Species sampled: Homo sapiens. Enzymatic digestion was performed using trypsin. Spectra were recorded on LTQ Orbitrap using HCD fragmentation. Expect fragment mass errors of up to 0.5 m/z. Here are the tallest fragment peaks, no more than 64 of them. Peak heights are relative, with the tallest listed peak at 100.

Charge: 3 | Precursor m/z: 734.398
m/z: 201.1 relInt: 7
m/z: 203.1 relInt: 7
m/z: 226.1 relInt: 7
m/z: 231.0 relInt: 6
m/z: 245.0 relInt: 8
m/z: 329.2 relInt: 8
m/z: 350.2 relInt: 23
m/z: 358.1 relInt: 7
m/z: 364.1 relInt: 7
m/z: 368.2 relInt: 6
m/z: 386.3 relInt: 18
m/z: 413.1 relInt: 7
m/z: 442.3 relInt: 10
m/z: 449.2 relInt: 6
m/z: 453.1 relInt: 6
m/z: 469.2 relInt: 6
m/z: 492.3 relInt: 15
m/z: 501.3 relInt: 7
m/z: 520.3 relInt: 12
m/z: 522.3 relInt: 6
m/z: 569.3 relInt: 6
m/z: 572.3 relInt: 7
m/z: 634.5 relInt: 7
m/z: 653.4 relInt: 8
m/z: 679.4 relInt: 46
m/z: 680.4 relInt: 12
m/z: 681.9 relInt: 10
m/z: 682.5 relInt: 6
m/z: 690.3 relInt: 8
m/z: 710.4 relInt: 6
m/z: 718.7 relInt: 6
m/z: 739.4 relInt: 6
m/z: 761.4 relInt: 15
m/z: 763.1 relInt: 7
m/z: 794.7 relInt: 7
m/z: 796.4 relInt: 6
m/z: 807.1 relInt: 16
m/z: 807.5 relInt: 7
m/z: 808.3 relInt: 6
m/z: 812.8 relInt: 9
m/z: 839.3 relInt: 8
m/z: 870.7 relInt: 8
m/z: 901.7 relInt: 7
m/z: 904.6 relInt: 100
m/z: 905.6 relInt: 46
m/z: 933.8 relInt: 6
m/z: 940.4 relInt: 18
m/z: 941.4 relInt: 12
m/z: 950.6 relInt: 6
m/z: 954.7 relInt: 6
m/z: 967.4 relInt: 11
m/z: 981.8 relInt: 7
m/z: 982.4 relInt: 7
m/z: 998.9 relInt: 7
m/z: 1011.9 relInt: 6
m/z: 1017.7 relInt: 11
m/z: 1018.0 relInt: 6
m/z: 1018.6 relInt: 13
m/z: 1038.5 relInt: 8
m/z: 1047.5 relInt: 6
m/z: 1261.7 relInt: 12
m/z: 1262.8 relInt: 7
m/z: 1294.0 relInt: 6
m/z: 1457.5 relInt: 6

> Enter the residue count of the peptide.
Residues: 18.

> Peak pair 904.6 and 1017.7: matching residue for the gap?
The residue mass of leucine or isoleucine (L/I) is 113.1, which matches the gap of 113.1.

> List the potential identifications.
SDFVKFDTPFLPKPLFFR
Probability: 99%

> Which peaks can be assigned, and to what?
469.2: y(3)+
679.4: y(5)+
807.5: y(6)+
904.6: y(7)+
1017.7: y(8)+
1261.7: y(10)+
681.9: y(11)++
739.4: y(12)++
812.8: y(13)++
203.1: b(2)+
350.2: b(3)+
449.2: b(4)+
839.3: b(7)+
940.4: b(8)+
680.4: y(5)+ M+1
905.6: y(7)+ M+1
941.4: b(8)+ M+1
1262.8: y(10)+ M+1

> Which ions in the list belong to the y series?
y3, y5, y6, y7, y8, y10, y11, y12 and y13.

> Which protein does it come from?
Ribosomal RNA processing protein 1 homolog B (RRP1B, Q14684), residues 640 to 657.

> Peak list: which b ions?
b2, b3, b4, b7 and b8.